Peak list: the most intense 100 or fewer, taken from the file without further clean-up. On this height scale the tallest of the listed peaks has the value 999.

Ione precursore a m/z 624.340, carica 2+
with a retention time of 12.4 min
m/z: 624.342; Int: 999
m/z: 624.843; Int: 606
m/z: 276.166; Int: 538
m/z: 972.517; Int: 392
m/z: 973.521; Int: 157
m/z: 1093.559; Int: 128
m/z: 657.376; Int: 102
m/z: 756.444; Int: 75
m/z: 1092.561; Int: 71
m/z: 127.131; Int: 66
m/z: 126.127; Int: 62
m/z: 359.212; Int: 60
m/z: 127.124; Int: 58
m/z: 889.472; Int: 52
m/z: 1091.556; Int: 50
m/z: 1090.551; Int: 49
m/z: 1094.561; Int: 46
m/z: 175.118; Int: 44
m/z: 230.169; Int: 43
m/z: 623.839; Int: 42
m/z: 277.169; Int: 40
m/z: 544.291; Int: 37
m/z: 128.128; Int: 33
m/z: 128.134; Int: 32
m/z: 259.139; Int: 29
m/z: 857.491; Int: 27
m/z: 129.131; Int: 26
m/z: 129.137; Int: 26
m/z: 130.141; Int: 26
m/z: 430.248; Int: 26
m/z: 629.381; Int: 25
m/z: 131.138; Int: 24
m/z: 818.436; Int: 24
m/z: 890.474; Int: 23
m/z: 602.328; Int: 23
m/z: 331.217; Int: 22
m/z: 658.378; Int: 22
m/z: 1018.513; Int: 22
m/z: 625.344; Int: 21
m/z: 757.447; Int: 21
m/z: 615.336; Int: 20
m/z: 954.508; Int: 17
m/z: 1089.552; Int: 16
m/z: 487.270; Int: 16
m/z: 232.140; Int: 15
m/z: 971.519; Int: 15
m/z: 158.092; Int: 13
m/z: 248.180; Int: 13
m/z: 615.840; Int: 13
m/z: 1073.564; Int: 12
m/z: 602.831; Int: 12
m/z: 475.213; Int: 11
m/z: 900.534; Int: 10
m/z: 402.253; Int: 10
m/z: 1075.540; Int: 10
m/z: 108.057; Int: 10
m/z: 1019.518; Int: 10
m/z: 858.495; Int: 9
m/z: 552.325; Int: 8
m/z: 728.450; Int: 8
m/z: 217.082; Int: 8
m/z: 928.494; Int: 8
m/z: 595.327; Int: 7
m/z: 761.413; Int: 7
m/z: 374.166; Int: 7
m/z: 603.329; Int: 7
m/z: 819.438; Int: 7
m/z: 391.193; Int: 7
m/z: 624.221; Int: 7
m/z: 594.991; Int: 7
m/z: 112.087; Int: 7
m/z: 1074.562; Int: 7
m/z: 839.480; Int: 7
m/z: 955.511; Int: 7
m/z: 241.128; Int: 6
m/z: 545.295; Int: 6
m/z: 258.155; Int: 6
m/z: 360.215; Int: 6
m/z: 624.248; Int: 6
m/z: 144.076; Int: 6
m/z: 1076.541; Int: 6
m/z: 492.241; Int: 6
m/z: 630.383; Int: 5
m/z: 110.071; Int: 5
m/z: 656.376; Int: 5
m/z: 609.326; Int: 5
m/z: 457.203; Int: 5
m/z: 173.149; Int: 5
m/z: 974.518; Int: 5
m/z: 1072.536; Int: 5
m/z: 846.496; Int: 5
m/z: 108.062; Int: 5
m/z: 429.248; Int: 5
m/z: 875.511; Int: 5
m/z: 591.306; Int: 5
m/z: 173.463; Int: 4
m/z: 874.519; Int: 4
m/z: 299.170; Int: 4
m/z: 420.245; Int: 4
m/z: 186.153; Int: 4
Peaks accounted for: y1 (175.118) | y2 (276.166) | y3 (391.193) | y4 (492.241) | y5 (591.306) | y7 (761.413) | y8 (818.436) | y9 (889.472) | b1 (359.212) | b2 (430.248) | b3 (487.270) | b4 (544.291) | b5 (657.376) | b6 (756.444) | b7 (857.491) | b8 (972.517) | b9 (1073.564) | y1-17 (158.092) | y2-18 (258.155) | y2-17 (259.139) | y3-17 (374.166) | y4-17 (475.213) | b7-18 (839.480) | b8-18 (954.508) | a1 (331.217) | a2 (402.253) | a5 (629.381) | a6 (728.450) | precursor-18^2 (615.336) | precursor^2 (624.342) | internal TD (217.082) | internal AGGL (299.170) | imm R-17 (112.087) | intact tag (230.169) | reporter ion (126.127) | reporter ion (127.124) | reporter ion (127.131) | reporter ion (128.128) | reporter ion (128.134) | reporter ion (129.131) | reporter ion (129.137) | reporter ion (130.141) | reporter ion (131.138) | y2 isotope (277.169) | b1 isotope (360.215) | b4 isotope (545.295) | precursor-18^2 isotope (615.840) | precursor^2 isotope (624.843) | precursor^2 2nd isotope (625.344) | a5 isotope (630.383) | b5 isotope (658.378) | b6 isotope (757.447) | y8 isotope (819.438) | b7 isotope (858.495) | y9 isotope (890.474) | b8-18 isotope (955.511) | b8 isotope (973.521) | b8 2nd isotope (974.518) | b9 isotope (1074.562)
Peptide: [TMT6plex]-EAGGLVTDTR 0.99
Formula: C49[13C]4H91N14[15N]O19
Calculated monoisotopic mass: 1246.6720 Da
Share of listed intensity explained: 85%
Bonds covered: 9 of 9
From protein: 3'(2'),5'-bisphosphate nucleotidase (CTHT_0043470, G0S8U6)
Position in protein: 308-317
Organism: Chaetomium thermophilum
Order taken from the database: none

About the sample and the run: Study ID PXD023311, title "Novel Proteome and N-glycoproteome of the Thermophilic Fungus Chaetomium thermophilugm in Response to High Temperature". The sample was sourced from Thermochaetoides thermophila. The study asks how the thermophilic fungus Chaetomium thermophilum adapts to high temperature. Mycelia grown for 3 days at the minimum, optimum and maximum growth temperatures (30, 50 and 55 °C) were compared by TMT-labelled quantitative proteomics and HILIC-enriched N-glycoproteomics. The sample: strain: CGMCC 3.17990; material: mycelium; medium: CCM medium; time: 3 days growth; temperature: 30, 50 and 55 °C mixed in one TMT set; fraction: 6. Peptides were produced with trypsin as the protease. MS/MS on Q Exactive Plus, fragmentation by HCD.